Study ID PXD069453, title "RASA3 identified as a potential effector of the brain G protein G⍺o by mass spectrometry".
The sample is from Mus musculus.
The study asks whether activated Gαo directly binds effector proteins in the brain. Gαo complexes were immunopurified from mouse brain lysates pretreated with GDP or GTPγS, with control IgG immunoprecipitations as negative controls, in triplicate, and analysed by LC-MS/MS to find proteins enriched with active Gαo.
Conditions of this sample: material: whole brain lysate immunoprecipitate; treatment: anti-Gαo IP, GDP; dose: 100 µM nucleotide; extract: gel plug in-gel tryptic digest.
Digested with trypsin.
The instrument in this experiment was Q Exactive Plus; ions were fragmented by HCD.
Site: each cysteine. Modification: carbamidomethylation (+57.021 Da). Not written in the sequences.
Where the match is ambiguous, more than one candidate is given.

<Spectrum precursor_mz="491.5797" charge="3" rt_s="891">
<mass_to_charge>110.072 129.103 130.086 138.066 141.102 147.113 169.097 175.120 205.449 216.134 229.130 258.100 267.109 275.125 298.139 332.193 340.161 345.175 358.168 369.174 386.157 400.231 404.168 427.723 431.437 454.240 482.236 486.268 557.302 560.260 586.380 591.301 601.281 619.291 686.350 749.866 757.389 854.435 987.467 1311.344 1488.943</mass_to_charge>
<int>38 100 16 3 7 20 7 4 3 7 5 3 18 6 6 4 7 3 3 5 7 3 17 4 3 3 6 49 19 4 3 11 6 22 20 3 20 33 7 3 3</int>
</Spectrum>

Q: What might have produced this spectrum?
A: SKEHHPAEAPGGQK
Certainty: 0.99

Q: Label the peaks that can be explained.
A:
ion	m/z
imm. H	110.072
y1-H2O	129.103
y1-NH3	130.086
int(PA-CO)	141.102
y1	147.113
int(PA)	169.097
b2	216.134
int(EH)	267.109
int(HH)	275.125
int(PAE)	298.139
y3	332.193
int(PGGQ)	340.161
b3	345.175
int(PAEA)	369.174
int(EHH-H2O)	386.157
int(EHH)	404.168
y9^2+	427.723
a4	454.240
b4	482.236
y5	486.268
y6	557.302
a5	591.301
b5-H2O	601.281
b5	619.291
y7	686.350
y8	757.389
y9	854.435
b9	987.467

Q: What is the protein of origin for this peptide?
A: Calmodulin-regulated spectrin-associated protein 2 (Camsap2, Q8C1B1), residues 202 to 215.

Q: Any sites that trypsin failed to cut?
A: Cleavage was missed after K2, for a total of 1.